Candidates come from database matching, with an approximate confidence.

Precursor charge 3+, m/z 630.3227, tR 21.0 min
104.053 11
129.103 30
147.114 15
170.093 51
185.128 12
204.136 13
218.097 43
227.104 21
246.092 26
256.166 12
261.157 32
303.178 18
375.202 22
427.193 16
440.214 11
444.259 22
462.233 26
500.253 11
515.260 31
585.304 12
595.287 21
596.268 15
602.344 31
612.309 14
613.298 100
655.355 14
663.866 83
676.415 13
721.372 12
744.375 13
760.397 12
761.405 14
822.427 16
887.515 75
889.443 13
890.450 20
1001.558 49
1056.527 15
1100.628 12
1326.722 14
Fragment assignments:
147.114 → y1
676.415 → y5
887.515 → y7
444.259 → y7(2+)
1001.558 → y8
1100.628 → y9
1326.722 → y11
663.866 → y11(2+)
721.372 → y12(2+)
822.427 → y14(2+)
246.092 → b2
129.103 → y1-H2O
655.355 → y11-NH3(2+)
218.097 → a2
227.104 → int PE
440.214 → int PEVN
104.053 → immonium M
Matches:
1. NMTTDPEVNPNYIRPK, highly likely
Modifications: none; Formula: C81H129N23O27S; Mass error: +16.6 ppm; Intensity explained: 47%; Bond coverage: 8 of 15; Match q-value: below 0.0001; Residues the ladder does not order: N1-M2, P6-E7, P10-N11, Y12-P15

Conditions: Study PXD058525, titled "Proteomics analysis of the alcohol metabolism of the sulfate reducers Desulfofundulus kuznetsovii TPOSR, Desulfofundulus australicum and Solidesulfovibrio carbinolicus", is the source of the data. The sample: material: cells; genotype: wild type; treatment: electron donor: methanol; dose: 20 mM; medium: sulfate basal medium with cobalt and vitamin B12; time: mid-exponential phase. The digestion used trypsin. Measured on Orbitrap Exploris 480 (HCD).